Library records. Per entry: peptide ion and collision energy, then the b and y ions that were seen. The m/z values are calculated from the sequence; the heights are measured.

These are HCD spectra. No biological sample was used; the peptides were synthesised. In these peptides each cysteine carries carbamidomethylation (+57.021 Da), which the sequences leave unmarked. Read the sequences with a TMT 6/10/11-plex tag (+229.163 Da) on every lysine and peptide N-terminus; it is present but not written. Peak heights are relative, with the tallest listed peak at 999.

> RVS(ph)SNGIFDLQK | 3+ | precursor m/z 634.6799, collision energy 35
[193.639,100] "b1 2+"
[243.174,30] "b2 2+"
[252.671,40] "y2 2+"
[309.213,70] "y3 2+"
[326.673,70] "b3 2+"
[376.276,999] "y1"
[386.271,60] "b1"
[427.210,190] "b5 2+"
[455.721,380] "b6 2+"
[485.340,10] "b2"
[504.334,789] "y2"
[512.263,260] "b7 2+"
[585.797,260] "b8 2+"
[617.418,649] "y3"
[643.311,300] "b9 2+"
[699.853,40] "b10 2+"
[732.445,450] "y4"
[879.514,450] "y5"
[992.598,20] "y6"
[1049.619,50] "y7"
[1163.662,20] "y8"
[1250.694,20] "y9"

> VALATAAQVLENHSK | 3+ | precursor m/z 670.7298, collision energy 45
[300.687,90] "y3 2+"
[329.239,380] "b1"
[357.708,30] "y4 2+"
[376.276,609] "y1"
[400.276,619] "b2"
[422.230,10] "y5 2+"
[463.308,999] "y2"
[478.772,20] "y6 2+"
[513.360,759] "b3"
[584.397,839] "b4"
[600.367,240] "y3"
[685.445,789] "b5"
[714.410,150] "y4"
[756.482,639] "b6"
[827.519,460] "b7"
[843.452,120] "y5"
[955.577,240] "b8"
[1054.646,40] "b9"
[1055.605,40] "y7"

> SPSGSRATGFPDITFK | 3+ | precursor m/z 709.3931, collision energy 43
[317.202,799] "b1"
[376.276,999] "y1"
[401.224,200] "b6 2+"
[475.281,20] "y6 2+"
[501.287,160] "b3"
[515.778,80] "b9 2+"
[523.344,569] "y2"
[558.308,140] "b4"
[589.312,130] "b10 2+"
[624.392,619] "y3"
[637.838,50] "b11 2+"
[645.341,130] "b5"
[663.369,20] "y10 2+"
[695.352,869] "b12 2+"
[737.476,440] "y4"
[751.894,50] "b13 2+"
[802.418,80] "b14 2+"
[852.503,120] "y5"
[875.952,30] "b15 2+"
[905.488,150] "y15 2+"
[949.556,330] "y6"
[1096.624,20] "y7"
[1153.646,40] "y8"
[1254.693,20] "y9"
[1389.696,110] "b12"

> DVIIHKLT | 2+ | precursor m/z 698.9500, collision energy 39
[120.066,50] "y1"
[345.197,999] "b1"
[444.266,759] "b2"
[557.350,879] "b3"
[582.879,529] "b6 2+"
[590.407,270] "y3"
[639.421,200] "b7 2+"
[670.434,669] "b4"
[727.466,350] "y4"
[807.493,220] "b5"
[840.550,120] "y5"
[953.635,60] "y6"
[1052.703,60] "y7"

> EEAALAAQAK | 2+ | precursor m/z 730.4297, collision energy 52
[359.213,599] "b1"
[376.276,140] "y1"
[447.313,100] "y2"
[488.255,999] "b2"
[559.292,799] "b3"
[575.371,20] "y3"
[630.330,589] "b4"
[646.409,20] "y4"
[743.414,160] "b5"
[814.451,60] "b6"

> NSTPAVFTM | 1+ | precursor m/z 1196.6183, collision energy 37
[251.106,70] "y2"
[344.213,569] "b1"
[431.245,909] "b2"
[532.293,999] "b3"
[629.346,30] "b4"
[665.333,30] "y6"
[700.383,929] "b5"
[799.451,370] "b6"
[946.520,110] "b7"

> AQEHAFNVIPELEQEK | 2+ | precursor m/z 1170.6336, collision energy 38
[301.207,350] "b1"
[376.276,849] "y1"
[429.266,529] "b2"
[505.318,330] "y2"
[558.308,959] "b3"
[563.796,70] "b8 2+"
[633.377,380] "y3"
[695.367,939] "b4"
[762.419,200] "y4"
[766.405,699] "b5"
[875.504,220] "y5"
[913.473,330] "b6"
[1027.516,649] "b7"
[1101.599,999] "y7"
[1126.584,430] "b8"
[1214.683,120] "y8"
[1239.668,210] "b9"
[1313.751,50] "y9"
[1427.794,60] "y10"

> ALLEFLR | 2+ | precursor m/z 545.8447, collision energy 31
[175.119,789] "y1"
[288.203,50] "y2"
[301.207,210] "b1"
[414.291,180] "b2"
[435.271,460] "y3"
[527.375,220] "b3"
[564.314,70] "y4"
[656.418,999] "b4"
[677.398,110] "y5"
[790.482,220] "y6"
[803.486,879] "b5"
[916.570,420] "b6"

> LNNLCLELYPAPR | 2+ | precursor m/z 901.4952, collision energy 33
[175.119,193] "y1"
[272.172,352] "y2"
[343.209,68] "y3"
[343.254,999] "b1"
[423.229,409] "y7 2+"
[440.262,942] "y4"
[457.297,409] "b2"
[479.771,45] "y8 2+"
[571.340,465] "b3"
[603.325,307] "y5"
[684.424,318] "b4"
[716.409,511] "y6"
[844.455,295] "b5"
[845.452,216] "y7"
[957.539,125] "b6"
[958.536,148] "y8"
[1086.582,420] "b7"
[1118.566,216] "y9"
[1199.666,272] "b8"
[1231.650,114] "y10"
[1345.693,102] "y11"
[1362.729,182] "b9"
[1459.736,170] "y12"
[1530.819,34] "b11"